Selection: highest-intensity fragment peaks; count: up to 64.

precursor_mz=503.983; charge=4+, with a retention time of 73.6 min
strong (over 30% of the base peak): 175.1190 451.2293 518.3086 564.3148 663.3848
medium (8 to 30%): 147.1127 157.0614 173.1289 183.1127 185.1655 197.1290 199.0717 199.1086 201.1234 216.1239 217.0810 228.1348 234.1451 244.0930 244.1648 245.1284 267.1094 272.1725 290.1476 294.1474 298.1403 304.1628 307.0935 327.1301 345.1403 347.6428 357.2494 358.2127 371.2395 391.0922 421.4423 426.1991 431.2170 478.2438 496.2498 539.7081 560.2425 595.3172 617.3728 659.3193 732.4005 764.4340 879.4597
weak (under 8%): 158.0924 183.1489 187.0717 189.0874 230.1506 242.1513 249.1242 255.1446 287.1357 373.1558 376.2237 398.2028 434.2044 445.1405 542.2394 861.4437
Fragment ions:
451.2293 → y7^2
147.1127 → y1
294.1474 → y2
560.2425 → y4
659.3193 → y5
496.2498 → y4-64
595.3172 → y5-64
542.2394 → y4-18
230.1506 → y2-64
ID: NPENIEHYDELVEHM[Oxidation]K
Estimated probability: 0.90
Modifications: oxidation on M15; Molecular formula: C86H129N23O31S; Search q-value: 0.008; Observed mass: 2011.903 Da; Residues the ladder does not order: N1-D9, E10-L11, E13-H14
Probably mixed in: GADTVIFER (2+), giving y1 175.1190, b3 244.0930, y2 304.1628, b4 345.1403, y4 564.3148, y5 663.3848, y6 764.4340, y7 879.4597

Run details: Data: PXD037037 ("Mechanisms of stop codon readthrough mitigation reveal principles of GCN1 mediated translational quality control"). Species listed for the study: Caenorhabditis elegans and Homo sapiens. Proteins were subjected to digestion with trypsin. Fragmentation: HCD; instrument: Q Exactive HF.